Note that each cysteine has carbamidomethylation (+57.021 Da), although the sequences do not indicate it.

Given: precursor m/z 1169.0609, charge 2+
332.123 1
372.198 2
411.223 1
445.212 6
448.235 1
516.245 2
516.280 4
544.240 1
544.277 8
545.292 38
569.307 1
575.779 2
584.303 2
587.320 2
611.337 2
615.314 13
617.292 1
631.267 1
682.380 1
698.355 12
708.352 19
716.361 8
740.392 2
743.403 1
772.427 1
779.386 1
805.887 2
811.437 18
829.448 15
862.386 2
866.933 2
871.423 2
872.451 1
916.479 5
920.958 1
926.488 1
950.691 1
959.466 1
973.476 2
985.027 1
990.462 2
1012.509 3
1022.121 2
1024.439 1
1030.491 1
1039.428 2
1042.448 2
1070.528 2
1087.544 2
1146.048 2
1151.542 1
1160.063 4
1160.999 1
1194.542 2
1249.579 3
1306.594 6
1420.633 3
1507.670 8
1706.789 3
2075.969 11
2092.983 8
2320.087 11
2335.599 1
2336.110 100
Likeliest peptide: LEW(+15.99)VASISGGVSYTYYPDSVK 0.40
Peak annotations:
ion	m/z
b3	445.212
y4	448.235
a4	516.280
b4	544.277
y5	545.292
a5	587.320
b5	615.314
y6	708.352
y7	871.423
b9	959.466
p-H2O++	1160.063

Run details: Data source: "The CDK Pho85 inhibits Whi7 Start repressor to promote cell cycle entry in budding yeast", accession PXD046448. Taxonomy: Saccharomyces cerevisiae. The protease used was trypsin.